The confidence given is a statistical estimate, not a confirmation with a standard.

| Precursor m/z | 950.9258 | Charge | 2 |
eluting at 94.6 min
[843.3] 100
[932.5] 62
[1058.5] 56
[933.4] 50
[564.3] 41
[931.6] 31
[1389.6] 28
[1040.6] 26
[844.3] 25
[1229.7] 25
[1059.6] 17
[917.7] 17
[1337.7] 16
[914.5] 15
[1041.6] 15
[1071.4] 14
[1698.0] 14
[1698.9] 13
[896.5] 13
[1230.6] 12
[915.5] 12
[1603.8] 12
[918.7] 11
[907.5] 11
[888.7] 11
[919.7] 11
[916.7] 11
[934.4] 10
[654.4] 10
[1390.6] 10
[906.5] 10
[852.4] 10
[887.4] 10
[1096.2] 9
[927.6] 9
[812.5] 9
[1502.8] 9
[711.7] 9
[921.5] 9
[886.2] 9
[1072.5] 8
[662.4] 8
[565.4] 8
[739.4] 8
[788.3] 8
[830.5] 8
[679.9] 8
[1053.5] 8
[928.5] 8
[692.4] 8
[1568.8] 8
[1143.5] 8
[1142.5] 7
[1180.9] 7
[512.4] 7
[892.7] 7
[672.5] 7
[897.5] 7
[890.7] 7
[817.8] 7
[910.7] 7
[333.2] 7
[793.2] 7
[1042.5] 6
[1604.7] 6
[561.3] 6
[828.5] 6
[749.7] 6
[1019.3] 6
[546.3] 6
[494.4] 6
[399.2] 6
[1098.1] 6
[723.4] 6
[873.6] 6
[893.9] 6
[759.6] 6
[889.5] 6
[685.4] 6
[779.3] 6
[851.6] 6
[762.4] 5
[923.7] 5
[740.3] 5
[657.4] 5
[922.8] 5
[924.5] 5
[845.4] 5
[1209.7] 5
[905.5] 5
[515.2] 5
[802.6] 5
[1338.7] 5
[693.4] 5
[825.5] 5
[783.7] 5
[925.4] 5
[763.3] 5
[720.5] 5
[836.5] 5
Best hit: LLATLC[+57.0215]SAEVC[+47.9847]QC[+57.0215]AEGK
How sure: 85%
Modifications: carbamidomethylation on C6, trioxidation on C11 and carbamidomethylation on C13
Formula: C75H129N21O30S3
Calculated monoisotopic mass: 1899.8376 Da
Precursor mass error: -0.3 ppm
Explained intensity: 49%
Residues whose order the peaks leave open: L1-A3, E9-V10, C13-A14, E15-K17
Ion assignments: 333.2 = y3; 564.3 = y5; 692.4 = y6; 843.3 = y7; 1071.4 = y9; 1142.5 = y10; 1229.7 = y11; 1389.6 = y12; 1502.8 = y13; 1603.8 = y14; 399.2 = b4; 512.4 = b5; 672.5 = b6; 759.6 = b7; 830.5 = b8; 1058.5 = b10; 1209.7 = b11; 1337.7 = b12; 1568.8 = b14; 546.3 = y5-H2O; 1053.5 = y9-H2O; 494.4 = b5-H2O; 654.4 = b6-H2O; 812.5 = b8-H2O; 1040.6 = b10-H2O; 931.6 = a9; 565.4 = y5 isotope; 844.3 = y7 isotope; 1041.6 = b10-H2O isotope; 1059.6 = b10 isotope; 1072.5 = y9 isotope; 1230.6 = y11 isotope; 1338.7 = b12 isotope; 1390.6 = y12 isotope; 1604.7 = y14 isotope

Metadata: The sample was prepared from Homo sapiens. Experimental condition: material: carotid atherosclerotic plaque tissue; clinical group: carotid atherosclerosis; method: SDS-PAGE in-gel tryptic digest, label-free LC-MS/MS; fraction: gel band 16. Digestion was done with trypsin. Fragmentation was done with CID. Low-resolution MS/MS; allow 0.5 m/z on fragment masses.